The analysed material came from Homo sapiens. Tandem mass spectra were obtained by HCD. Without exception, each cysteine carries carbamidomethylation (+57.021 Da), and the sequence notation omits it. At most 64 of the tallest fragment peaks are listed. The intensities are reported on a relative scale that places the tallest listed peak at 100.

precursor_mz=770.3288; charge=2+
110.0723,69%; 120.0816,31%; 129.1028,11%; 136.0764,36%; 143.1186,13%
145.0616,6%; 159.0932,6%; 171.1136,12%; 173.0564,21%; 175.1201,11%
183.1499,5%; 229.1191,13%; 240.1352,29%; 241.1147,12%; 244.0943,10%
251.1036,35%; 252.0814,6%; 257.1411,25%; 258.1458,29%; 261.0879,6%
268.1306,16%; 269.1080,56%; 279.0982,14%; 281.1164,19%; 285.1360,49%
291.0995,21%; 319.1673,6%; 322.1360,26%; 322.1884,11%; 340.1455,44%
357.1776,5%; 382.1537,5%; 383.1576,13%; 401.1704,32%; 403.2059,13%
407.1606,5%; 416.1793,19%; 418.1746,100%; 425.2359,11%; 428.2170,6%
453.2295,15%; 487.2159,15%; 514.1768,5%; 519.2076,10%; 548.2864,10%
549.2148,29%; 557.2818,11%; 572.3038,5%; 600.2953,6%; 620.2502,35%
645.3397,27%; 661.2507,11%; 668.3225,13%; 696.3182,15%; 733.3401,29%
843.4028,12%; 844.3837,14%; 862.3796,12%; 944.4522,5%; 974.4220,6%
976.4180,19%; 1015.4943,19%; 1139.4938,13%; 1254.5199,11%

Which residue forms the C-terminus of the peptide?
D, aspartate.

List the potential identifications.
N(deam)GLDYNELAMHFD
How sure: high
Lower-ranked matches: nothing close

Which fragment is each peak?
{"281.1164": "y2", "418.1746": "y3", "549.2148": "y4", "620.2502": "y5", "733.3401": "y6", "862.3796": "y7", "976.4180": "y8", "1139.4938": "y9", "1254.5199": "y10", "173.0564": "b2", "401.1704": "b4", "844.3837": "y7-18", "268.1306": "b3-18", "383.1576": "b4-18", "661.2507": "b6-17", "974.4220": "b9-17", "145.0616": "a2", "258.1458": "a3", "143.1186": "int. GL-28", "171.1136": "int. GL", "229.1191": "int. LD", "241.1147": "int. MH-28", "244.0943": "int. NE", "251.1036": "int. DY-28", "257.1411": "int. HF-28", "269.1080": "int. MH", "279.0982": "int. DY", "285.1360": "int. HF", "340.1455": "int. AMH", "357.1776": "int. NEL", "407.1606": "int. YNE", "416.1793": "int. MHF", "428.2170": "int. NELA", "453.2295": "int. LAMH", "487.2159": "int. AMHF", "110.0723": "imm(H)", "120.0816": "imm(F)", "136.0764": "imm(Y)"}

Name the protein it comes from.
TBC1 domain family member 25 (TBC1D25, Q3MII6), residues 636 to 648.

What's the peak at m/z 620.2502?
The signal at m/z 620.2502 corresponds to y5, namely the last 5 residues (AMHFD), charge 1+.

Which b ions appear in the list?
b2 and b4.